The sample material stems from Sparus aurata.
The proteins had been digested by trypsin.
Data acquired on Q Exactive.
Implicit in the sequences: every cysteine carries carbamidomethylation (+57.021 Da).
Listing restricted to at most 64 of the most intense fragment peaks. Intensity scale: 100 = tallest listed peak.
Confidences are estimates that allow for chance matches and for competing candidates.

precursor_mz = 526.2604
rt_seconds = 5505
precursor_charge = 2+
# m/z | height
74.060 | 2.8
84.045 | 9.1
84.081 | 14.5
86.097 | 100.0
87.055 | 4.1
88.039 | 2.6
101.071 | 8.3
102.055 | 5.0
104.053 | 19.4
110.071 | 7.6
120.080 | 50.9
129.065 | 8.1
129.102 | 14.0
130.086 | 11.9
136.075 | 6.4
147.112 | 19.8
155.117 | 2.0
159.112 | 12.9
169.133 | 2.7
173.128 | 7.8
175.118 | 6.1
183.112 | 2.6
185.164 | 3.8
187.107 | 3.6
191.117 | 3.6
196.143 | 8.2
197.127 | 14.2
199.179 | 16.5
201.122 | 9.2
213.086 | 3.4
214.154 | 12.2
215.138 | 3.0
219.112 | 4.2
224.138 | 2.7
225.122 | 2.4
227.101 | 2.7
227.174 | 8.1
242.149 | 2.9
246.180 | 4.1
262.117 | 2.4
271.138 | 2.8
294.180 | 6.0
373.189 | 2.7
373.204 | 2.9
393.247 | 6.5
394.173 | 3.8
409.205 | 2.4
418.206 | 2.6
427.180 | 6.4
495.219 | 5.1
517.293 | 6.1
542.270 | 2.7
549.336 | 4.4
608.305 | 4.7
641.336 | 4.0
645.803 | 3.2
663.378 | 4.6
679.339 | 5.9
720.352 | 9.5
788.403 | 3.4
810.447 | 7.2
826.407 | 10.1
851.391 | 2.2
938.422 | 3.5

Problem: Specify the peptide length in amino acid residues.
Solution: It contains 9 residues.

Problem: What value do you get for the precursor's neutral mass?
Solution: 1050.506 Da [(m/z − 1.00728) × 2].

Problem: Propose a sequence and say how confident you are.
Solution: ISMPDVDFK
Conf.: 0.99
Alternative assignments: none

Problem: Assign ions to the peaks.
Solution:
- 84.081: immonium K-NH3
- 86.097: immonium L/I
- 88.039: immonium D
- 104.053: immonium M
- 120.080: immonium F
- 129.102: y_1-H2O
- 130.086: y_1-NH3
- 147.112: y_1
- 173.128: a_2
- 183.112: b_2-H2O
- 201.122: b_2
- 213.086: internal PD
- 294.180: y_2
- 409.205: y_3
- 427.180: internal PDVD
- 720.352: y_6
- 851.391: y_7
- 938.422: y_8
Looks chimeric with: QIFNGVFVK (2+), giving b_2 242.149, y_2 246.180, y_3 393.247, y_5 549.336, y_6 663.378, y_7 810.447